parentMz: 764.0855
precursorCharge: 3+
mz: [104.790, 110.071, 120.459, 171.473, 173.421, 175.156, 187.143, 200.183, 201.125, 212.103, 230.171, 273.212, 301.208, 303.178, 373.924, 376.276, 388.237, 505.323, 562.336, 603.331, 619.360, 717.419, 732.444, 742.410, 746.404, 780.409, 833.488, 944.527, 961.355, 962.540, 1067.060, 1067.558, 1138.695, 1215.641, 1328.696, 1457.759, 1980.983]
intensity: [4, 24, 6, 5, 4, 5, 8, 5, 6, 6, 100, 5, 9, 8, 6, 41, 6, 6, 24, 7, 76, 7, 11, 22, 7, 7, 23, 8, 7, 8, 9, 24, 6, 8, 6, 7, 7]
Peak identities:
212.103,internal PN
230.171,tag ion
273.212,a1
301.208,b1
376.276,y1
388.237,b2
505.323,y2
562.336,y3
603.331,b4
619.360,y4
732.444,y5
742.410,b5-NH3
833.488,y6
944.527,y7-H2O
962.540,y7
1215.641,b10
1328.696,b11
1457.759,b12
Proposed peptide: [TMT6plex]-ASQSRPNSSALETLGGEK[TMT6plex] [0.99]
Calculated mass: 2289.2330 Da
Error: +0.7 ppm
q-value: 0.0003
Source protein: Serine/threonine-protein kinase 10 (STK10, O94804)
Neutral mass: 2289.235 Da
Stretches of unproven order: Q3-S4, R5-A10

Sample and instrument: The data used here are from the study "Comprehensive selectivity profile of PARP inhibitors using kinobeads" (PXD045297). Sample organism: Homo sapiens. Proteins were subjected to digestion with trypsin.